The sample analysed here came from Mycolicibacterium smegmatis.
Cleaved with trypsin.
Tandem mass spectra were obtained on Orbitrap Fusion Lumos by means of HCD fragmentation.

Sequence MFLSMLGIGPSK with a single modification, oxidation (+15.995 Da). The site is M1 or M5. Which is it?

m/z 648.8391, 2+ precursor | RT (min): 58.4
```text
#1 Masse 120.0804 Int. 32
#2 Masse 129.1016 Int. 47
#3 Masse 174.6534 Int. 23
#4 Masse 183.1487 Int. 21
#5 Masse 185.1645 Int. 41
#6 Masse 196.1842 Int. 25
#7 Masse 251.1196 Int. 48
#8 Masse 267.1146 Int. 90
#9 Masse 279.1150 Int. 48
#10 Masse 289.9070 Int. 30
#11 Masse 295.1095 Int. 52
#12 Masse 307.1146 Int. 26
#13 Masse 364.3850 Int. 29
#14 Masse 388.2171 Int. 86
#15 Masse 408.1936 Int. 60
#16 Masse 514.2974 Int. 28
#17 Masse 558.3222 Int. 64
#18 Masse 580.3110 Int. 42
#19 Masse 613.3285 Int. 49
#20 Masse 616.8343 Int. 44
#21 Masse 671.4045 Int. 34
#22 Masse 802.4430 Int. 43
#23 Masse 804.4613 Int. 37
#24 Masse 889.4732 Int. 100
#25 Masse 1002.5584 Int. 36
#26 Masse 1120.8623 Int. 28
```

Checked against b2+ at 295.1095, b3+ at 408.1936 and y9+ at 889.4732: M1 fits, no fit for M5. The peptide is M[Oxidation]FLSMLGIGPSK; the site is M1.

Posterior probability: 0.99
Marked peaks:
m/z 120.0804: imm(F)
m/z 129.1016: y1-H2O+
m/z 267.1146: a2+
m/z 295.1095: b2+
m/z 388.2171: y4+
m/z 408.1936: b3+
m/z 558.3222: y6+
m/z 616.8343: precursor-CH4SO++
m/z 671.4045: y7+
m/z 802.4430: y8+
m/z 889.4732: y9+
m/z 1002.5584: y10+